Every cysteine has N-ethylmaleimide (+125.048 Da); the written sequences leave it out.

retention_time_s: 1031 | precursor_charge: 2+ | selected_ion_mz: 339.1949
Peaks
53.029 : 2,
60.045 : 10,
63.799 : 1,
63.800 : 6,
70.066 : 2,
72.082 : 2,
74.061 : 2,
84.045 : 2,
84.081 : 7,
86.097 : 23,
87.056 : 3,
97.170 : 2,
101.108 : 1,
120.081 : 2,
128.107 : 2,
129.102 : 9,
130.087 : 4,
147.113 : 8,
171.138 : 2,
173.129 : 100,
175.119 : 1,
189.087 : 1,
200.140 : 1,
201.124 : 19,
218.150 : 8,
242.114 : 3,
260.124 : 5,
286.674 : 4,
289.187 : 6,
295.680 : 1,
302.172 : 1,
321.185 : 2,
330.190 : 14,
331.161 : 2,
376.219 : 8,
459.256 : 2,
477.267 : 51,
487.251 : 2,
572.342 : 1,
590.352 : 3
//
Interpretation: SLTSAAK - 99%
Molecular formula: C28H52N8O11
Monoisotopic mass: 676.3756 Da
Precursor error: -0.5 ppm
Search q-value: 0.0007
Neutral mass: 676.375 Da
Order not fixed by the main ion series: none
Fragment annotation: {"a1": 60.045, "imm T": 74.061, "imm K-17": 84.081, "imm L/I": 86.097, "imm K": 101.108, "y1-18": 129.102, "y1-17": 130.087, "y1": 147.113, "a2": 173.129, "internal TS": 189.087, "y2-18": 200.140, "b2": 201.124, "y2": 218.150, "internal TSA-18": 242.114, "internal TSA": 260.124, "y6-18^2+": 286.674, "y3": 289.187, "y6^2+": 295.680, "b3": 302.172, "prec-18^2+": 330.190, "internal TSAA": 331.161, "y4": 376.219, "y5-18": 459.256, "y5": 477.267, "y6-18": 572.342, "y6": 590.352}

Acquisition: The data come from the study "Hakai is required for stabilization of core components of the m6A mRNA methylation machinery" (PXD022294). The sample comes from Drosophila melanogaster. Sample details: strain: S2R+; material: cells; genotype: control knockdown (lacZ dsRNA). Cleavage enzyme: trypsin. Recorded with HCD fragmentation (instrument: Q Exactive Plus).